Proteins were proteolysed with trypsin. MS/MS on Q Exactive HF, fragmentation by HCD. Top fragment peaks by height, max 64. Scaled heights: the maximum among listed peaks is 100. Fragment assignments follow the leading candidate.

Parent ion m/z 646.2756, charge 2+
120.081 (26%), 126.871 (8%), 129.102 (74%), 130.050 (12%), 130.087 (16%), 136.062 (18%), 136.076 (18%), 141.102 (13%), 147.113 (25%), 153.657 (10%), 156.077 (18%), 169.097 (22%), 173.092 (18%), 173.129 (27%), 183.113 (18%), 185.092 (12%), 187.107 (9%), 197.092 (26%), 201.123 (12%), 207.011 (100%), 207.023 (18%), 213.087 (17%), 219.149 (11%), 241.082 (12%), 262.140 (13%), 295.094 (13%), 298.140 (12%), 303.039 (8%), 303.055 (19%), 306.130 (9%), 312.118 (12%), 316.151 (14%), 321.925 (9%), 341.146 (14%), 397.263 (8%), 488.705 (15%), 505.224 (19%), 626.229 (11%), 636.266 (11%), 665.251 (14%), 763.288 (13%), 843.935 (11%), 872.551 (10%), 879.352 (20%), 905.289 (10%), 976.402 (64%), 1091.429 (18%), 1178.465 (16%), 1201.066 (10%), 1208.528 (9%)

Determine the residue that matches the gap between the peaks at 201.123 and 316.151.
The peaks are 115.028 apart, matching aspartate (D) with residue mass 115.027.

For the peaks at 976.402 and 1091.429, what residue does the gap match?
Here the gap is 115.027, a match for aspartate (D) with its residue mass of 115.027.

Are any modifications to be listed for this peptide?
None.

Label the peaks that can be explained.
147.113 [y1]; 262.140 [y2]; 505.224 [y4]; 636.266 [y5]; 879.352 [y7]; 976.402 [y8]; 488.705 [y8 2+]; 1091.429 [y9]; 1178.465 [y10]; 201.123 [b2]; 316.151 [b3]; 129.102 [y1-H2O]; 130.087 [y1-NH3]; 183.113 [b2-H2O]; 298.140 [b3-H2O]; 173.129 [a2]; 341.146 [internal PDQ]

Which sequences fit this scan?
LSDPDQMNEDK - high

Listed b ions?
b2 and b3.

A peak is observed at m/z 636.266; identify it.
m/z 636.266 is identified as y5, representing the last 5 residues (MNEDK), charge 1+.